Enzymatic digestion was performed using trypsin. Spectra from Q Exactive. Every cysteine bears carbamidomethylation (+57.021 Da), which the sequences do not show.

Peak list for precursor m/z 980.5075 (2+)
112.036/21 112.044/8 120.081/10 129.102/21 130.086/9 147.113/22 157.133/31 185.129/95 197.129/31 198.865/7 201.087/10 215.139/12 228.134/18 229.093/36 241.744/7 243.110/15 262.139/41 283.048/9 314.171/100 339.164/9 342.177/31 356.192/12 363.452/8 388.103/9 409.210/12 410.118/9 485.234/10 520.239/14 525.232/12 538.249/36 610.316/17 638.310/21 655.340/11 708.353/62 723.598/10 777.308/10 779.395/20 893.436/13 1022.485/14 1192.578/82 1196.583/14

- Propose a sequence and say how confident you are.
  #1 IAEINNIGLENAGIEFDK 99%

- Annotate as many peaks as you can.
  120.081 [F immonium], 129.102 [y1-H2O], 130.086 [y1-NH3], 147.113 [y1], 157.133 [a2], 185.129 [b2], 201.087 [internal AE], 228.134 [internal IN], 229.093 [internal NN], 243.110 [internal NAG], 262.139 [y2], 314.171 [b3], 342.177 [internal INN], 356.192 [internal NAGI], 409.210 [y3], 520.239 [y4-H2O], 538.249 [y4], 638.310 [b6-NH3], 655.340 [b6], 708.353 [y6], 779.395 [y7], 893.436 [y8], 1022.485 [y9], 1192.578 [y11]